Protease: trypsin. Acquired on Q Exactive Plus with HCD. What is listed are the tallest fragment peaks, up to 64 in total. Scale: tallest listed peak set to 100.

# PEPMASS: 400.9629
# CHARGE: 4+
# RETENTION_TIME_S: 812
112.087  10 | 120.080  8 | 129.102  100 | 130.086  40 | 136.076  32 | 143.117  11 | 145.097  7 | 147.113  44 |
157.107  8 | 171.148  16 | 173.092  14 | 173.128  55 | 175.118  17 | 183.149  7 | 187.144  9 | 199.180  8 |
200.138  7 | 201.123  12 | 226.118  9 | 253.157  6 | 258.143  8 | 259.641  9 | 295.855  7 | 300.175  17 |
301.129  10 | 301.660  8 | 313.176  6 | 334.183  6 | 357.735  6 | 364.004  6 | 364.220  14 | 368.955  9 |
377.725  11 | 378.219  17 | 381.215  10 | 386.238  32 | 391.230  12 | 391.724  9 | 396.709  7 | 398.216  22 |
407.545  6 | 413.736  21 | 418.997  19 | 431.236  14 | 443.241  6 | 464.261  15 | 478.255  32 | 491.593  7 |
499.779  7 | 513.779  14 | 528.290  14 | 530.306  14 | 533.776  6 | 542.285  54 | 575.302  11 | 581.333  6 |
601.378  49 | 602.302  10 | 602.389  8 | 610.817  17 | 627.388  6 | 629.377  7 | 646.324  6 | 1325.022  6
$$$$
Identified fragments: {"y1 +K": 147.113, "y3 +YA": 381.215, "y4(2+) +H": 259.641, "y5 +G": 575.302, "y6 +A": 646.324, "b7(2+)": 378.219, "b8(2+) +A": 413.736, "b9(2+) +E": 478.255, "b10(2+) +A": 513.779, "b11(2+) +G": 542.285, "b12(2+) +H": 610.817, "b12(3+)": 407.545, "y1-H2O": 129.102, "y1-NH3": 130.086, "y2-H2O": 200.138, "y2-NH3": 201.123, "b6-NH3(2+)": 334.183, "b11-NH3(2+)": 533.776, "b12-NH3(2+)": 602.302, "parent-NH3(4+)": 396.709, "immonium R-NH3": 112.087, "immonium Y": 136.076}
Likeliest peptide: RASRVNAAEAGHYAK - near certain, 99%
Formula: C67H109N25O21 | Intensity explained: 47% | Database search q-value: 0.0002 | Order not fixed by the main ion series: R1-A7, Y13-A14